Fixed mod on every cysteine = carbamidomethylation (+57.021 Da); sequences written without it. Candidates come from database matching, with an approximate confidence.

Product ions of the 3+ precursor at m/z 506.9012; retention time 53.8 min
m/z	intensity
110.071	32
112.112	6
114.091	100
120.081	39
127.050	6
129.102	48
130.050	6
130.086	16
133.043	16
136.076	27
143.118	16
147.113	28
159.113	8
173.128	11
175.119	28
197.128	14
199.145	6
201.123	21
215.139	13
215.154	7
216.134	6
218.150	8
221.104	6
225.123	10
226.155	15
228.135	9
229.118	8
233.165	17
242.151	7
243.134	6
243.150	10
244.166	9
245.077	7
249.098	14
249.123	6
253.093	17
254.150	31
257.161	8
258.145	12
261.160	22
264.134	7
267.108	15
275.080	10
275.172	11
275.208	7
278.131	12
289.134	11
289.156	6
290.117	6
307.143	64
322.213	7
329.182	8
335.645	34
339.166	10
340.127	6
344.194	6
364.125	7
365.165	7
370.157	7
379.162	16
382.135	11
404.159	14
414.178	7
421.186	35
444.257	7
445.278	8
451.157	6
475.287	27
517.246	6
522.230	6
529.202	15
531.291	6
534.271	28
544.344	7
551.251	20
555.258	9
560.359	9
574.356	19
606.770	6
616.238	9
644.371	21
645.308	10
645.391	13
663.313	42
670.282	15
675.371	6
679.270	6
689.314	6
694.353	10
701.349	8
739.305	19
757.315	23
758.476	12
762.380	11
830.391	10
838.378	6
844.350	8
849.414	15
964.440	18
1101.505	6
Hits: {"[+42.0106]-VFEHDSVELNCK": "99%"}
Modified residues: acetylation on the N-terminus | Explained intensity: 63% | Cleavages seen: 11 of 11 | Protein match: S-formylglutathione hydrolase (ESD, P10768) | Location: 18-29 | Protein's organism: Homo sapiens | Precursor neutral mass: 1517.682 Da | Residues the ladder does not order: none
Marked peaks: {"imm(H)": 110.071, "a1": 114.091, "imm(F)": 120.081, "y1-H2O": 129.102, "y1-NH3": 130.086, "imm(C(cam))": 133.043, "y1": 147.113, "int. VE-CO": 201.123, "int. EL-CO": 215.139, "int. EL-H2O": 225.123, "int. LN": 228.135, "int. VE": 229.118, "int. EL": 243.134, "int. EH-H2O": 249.098, "int. HD": 253.093, "a2": 261.160, "int. EH": 267.108, "int. NC": 275.080, "b4(2+)": 278.131, "y2-H2O": 289.134, "b2": 289.156, "y2-NH3": 290.117, "y2": 307.143, "b5(2+)": 335.645, "int. HDS": 340.127, "int. EHD-H2O": 364.125, "b6-H2O(2+)": 370.157, "b6(2+)": 379.162, "int. EHD": 382.135, "y3-NH3": 404.159, "int. FEH": 414.178, "y3": 421.186, "y4-NH3": 517.246, "int. FEHD": 529.202, "y4": 534.271, "y9(2+)": 551.251, "b4": 555.258, "y5-H2O": 645.308, "y5": 663.313, "b5": 670.282, "y11(2+)": 689.314, "b6-H2O": 739.305, "b6": 757.315, "y6": 762.380, "b7-H2O": 838.378, "y7": 849.414, "y8": 964.440, "y9": 1101.505}

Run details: The sample was obtained from Homo sapiens. The sample: clinical group: histologically normal; time: adult; material: prostate; extract: SDS-PAGE gel protein fractionation; method: gel fractionation, LTQ Orbitrap Elite; fraction: 17. Proteolytic enzyme: trypsin. The spectra were recorded with HCD fragmentation.